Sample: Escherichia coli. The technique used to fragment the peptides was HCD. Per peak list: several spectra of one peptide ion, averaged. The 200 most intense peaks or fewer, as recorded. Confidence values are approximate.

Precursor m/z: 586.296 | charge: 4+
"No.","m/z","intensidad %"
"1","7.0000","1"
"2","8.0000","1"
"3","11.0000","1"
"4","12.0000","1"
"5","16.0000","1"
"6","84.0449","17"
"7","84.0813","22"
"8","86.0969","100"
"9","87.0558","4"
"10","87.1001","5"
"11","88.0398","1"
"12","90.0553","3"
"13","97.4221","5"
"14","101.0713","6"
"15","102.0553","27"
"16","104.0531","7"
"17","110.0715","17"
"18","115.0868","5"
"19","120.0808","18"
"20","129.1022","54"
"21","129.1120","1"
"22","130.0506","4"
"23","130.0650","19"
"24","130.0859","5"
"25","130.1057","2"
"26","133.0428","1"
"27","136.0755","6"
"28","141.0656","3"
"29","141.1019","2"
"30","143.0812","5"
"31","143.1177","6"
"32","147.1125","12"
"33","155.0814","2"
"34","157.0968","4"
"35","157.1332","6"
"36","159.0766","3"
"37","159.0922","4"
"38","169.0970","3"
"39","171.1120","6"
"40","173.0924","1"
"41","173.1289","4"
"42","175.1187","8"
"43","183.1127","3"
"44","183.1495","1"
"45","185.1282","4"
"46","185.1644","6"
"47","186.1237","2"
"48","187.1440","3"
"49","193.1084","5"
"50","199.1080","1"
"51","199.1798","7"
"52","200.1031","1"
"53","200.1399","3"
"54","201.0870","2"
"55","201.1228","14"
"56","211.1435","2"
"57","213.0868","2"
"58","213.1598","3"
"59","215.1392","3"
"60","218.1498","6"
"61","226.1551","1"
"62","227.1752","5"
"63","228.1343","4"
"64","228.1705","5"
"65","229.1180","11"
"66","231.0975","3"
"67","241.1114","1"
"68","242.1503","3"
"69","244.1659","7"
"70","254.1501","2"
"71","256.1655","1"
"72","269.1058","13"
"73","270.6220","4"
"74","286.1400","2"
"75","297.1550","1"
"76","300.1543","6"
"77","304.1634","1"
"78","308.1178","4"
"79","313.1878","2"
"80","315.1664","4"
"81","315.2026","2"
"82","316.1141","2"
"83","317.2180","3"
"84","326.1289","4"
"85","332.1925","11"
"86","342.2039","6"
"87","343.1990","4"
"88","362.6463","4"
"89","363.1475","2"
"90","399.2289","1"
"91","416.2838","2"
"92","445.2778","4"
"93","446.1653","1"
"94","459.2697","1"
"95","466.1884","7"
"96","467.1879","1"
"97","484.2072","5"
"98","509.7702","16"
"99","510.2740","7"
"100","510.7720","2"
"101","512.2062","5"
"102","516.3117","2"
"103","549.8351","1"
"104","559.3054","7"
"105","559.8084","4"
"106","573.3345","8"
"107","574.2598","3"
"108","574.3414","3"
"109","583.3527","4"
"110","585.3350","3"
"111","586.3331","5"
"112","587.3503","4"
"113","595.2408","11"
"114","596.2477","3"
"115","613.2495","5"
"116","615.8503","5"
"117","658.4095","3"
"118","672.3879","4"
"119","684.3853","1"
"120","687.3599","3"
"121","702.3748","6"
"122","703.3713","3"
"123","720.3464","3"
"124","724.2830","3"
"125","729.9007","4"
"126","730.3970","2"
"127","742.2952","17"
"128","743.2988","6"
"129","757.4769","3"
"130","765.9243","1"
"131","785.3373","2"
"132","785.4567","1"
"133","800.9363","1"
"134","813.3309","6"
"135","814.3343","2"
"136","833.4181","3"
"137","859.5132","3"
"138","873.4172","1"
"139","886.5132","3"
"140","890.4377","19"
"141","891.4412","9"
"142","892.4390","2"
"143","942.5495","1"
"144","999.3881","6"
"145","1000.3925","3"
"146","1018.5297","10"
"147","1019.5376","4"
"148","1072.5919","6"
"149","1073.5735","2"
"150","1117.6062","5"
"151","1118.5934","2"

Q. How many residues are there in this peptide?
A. Peptide length = 22 residues.

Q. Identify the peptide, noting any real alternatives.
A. HMGWTEAADLIVKGMEGAINAK (prob. 99%)

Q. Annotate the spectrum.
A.
| m/z | ion |
|---|---|
| 84.0449 | Imm-E-H2O |
| 84.0813 | Imm-K-NH3 |
| 86.0969 | Imm-L/I |
| 87.0558 | Imm-N |
| 87.1001 | Imm-L/I 13C |
| 88.0398 | Imm-D |
| 102.0553 | Imm-E |
| 104.0531 | Imm-M |
| 110.0715 | Imm-H |
| 115.0868 | AA-CO internal |
| 129.1022 | y1-H2O |
| 130.0859 | y1-NH3 |
| 143.0812 | AA internal |
| 147.1125 | y1 |
| 157.1332 | AI-CO internal |
| 159.0922 | Imm-W |
| 173.0924 | EA-CO internal |
| 185.1282 | AI internal |
| 185.1644 | IV-CO internal |
| 186.1237 | KG internal |
| 199.1798 | LI-CO internal |
| 200.1399 | y2-H2O |
| 201.0870 | EA internal |
| 201.1228 | y2-NH3 |
| 213.0868 | TE-H2O internal |
| 213.1598 | IV internal |
| 218.1498 | y2 |
| 227.1752 | LI internal |
| 228.1343 | IN internal |
| 228.1705 | VK internal |
| 229.1180 | DL internal |
| 231.0975 | TE internal |
| 241.1114 | a2 |
| 242.1503 | GAI internal |
| 269.1058 | b2 |
| 300.1543 | ADL internal |
| 308.1178 | b3-H2O |
| 315.1664 | y3-NH3 |
| 326.1289 | b3 |
| 332.1925 | y3 |
| 342.2039 | DLI internal |
| 362.6463 | b6-H2O²⁺ |
| 363.1475 | b6-H2O²⁺ 13C |
| 445.2778 | y4 |
| 484.2072 | a4 |
| 509.7702 | y10²⁺ |
| 510.2740 | y10²⁺ 13C |
| 510.7720 | y10²⁺ 13C2 |
| 512.2062 | b4 |
| 516.3117 | y5 |
| 559.3054 | y11²⁺ |
| 559.8084 | y11²⁺ 13C |
| 573.3345 | y6 |
| 574.3414 | y6 13C |
| 595.2408 | b5-H2O |
| 596.2477 | b5-H2O 13C |
| 613.2495 | b5 |
| 615.8503 | y12²⁺ |
| 672.3879 | y13²⁺ |
| 702.3748 | y7 |
| 703.3713 | y7 13C |
| 724.2830 | b6-H2O |
| 729.9007 | y14²⁺ |
| 730.3970 | y14²⁺ 13C |
| 742.2952 | b6 |
| 743.2988 | b6 13C |
| 785.3373 | a7 |
| 800.9363 | y16²⁺ |
| 813.3309 | b7 |
| 814.3343 | b7 13C |
| 833.4181 | y8 |
| 873.4172 | y9-NH3 |
| 890.4377 | y9 |
| 891.4412 | y9 13C |
| 892.4390 | y9 13C2 |
| 999.3881 | b9 |
| 1000.3925 | b9 13C |
| 1018.5297 | y10 |
| 1019.5376 | y10 13C |
| 1117.6062 | y11 |
| 1118.5934 | y11 13C |

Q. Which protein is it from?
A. Isocitrate dehydrogenase [NADP] (icd, P08200), residues 366 to 387.

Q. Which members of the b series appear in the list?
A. b2, b3, b4, b5, b6, b7 and b9.

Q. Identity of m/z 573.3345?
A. mz=573.3345; ion=y6; description=the last 6 residues (GAINAK), charge 1+

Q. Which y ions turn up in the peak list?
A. y1, y2, y3, y4, y5, y6, y7, y8, y9, y10, y11, y12, y13, y14 and y16.